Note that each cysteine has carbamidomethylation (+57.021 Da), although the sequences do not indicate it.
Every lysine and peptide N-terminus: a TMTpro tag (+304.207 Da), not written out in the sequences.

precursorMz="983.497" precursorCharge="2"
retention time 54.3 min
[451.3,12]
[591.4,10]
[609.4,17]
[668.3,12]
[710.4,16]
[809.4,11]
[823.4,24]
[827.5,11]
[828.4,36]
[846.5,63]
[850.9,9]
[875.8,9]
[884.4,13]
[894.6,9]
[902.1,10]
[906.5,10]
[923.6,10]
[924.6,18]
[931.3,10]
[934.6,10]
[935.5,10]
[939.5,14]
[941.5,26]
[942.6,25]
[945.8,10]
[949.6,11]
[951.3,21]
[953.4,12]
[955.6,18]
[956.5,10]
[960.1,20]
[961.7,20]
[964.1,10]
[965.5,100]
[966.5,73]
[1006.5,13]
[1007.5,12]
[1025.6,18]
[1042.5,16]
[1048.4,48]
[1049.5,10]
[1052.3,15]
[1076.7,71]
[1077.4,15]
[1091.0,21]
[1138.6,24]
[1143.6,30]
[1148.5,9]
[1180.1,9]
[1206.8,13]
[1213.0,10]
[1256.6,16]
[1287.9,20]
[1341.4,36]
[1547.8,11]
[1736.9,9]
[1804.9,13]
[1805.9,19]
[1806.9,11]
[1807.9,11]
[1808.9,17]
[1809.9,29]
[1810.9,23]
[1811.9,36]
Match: NCMLTTICCGK
ID confidence: 0.99
Formula: C68[13C]14H142N18[15N]4O24S4
Monoisotopic mass: 1964.9801 Da
Bond coverage: 8 of 10
Protein: Rhodopsin (RHO, P08100)
Residues: 315-325
Order not fixed by the main ion series: C2-M3, C9-G10
Peak assignments:
| m/z | ion |
|---|---|
| 828.4 | y(4) |
| 1143.6 | y(7) |
| 941.5 | y(5) |
| 1138.6 | b(7) |
| 823.4 | b(4) |
| 1025.6 | b(6) |
| 1256.6 | y(8) |
| 1042.5 | y(6) |
| 710.4 | b(3) |
| 451.3 | y(1) |
| 668.3 | y(3) |
| 1547.8 | y(10) |
| 906.5 | b(5)-H2O |

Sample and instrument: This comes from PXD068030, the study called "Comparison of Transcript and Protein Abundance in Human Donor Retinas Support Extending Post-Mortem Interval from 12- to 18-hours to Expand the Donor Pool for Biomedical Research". Taxon: Homo sapiens. Recorded for this sample: material: retina (macular punch inferior to fovea); mixed in multiplex: post-mortem interval 12 h and 18 h, 7 donors; fraction: high pH fraction 31% acetonitrile. For digestion, trypsin was used. Recorded with CID fragmentation (instrument: Orbitrap Eclipse). Fragments were measured at unit resolution, so match them within 0.5 m/z.